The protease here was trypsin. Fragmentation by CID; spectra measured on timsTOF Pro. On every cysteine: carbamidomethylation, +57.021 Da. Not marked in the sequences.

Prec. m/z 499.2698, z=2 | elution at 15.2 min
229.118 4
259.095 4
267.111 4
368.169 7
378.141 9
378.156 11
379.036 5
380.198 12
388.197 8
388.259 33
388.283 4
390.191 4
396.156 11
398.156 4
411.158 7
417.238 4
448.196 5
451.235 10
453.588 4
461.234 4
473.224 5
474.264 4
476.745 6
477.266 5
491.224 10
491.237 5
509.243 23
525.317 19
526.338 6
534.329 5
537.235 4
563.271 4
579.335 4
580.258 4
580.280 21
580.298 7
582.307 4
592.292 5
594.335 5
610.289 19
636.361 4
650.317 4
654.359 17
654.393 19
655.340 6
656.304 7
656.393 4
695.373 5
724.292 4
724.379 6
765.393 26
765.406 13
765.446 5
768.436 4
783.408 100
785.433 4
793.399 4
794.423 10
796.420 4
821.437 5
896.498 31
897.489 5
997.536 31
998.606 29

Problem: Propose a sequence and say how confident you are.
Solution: TLEEHLAGK (near certain)

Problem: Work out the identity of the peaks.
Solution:
mz,ion
783.41,y7
388.26,y4
896.50,y8
997.54,precursor
765.39,y7-H2O
509.24,LEEH internal
525.32,y5
610.29,b5
654.36,y6
380.20,EHL internal
396.16,EEH internal
451.24,EHLA internal
794.42,b7
378.14,EEH-H2O internal
473.22,b4
636.36,y6-H2O

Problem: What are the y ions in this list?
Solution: y4, y5, y6, y7 and y8.

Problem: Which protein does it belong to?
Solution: Elongation factor 1-beta 1 (At5g12110, Q84WM9), residues 16 to 24; number of other genes with the same peptide: 1.

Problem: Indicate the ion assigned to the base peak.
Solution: The peak at m/z 783.408 belongs to y7, i.e. the last 7 residues (EEHLAGK), charge 1+.

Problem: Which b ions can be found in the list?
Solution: b4, b5 and b7.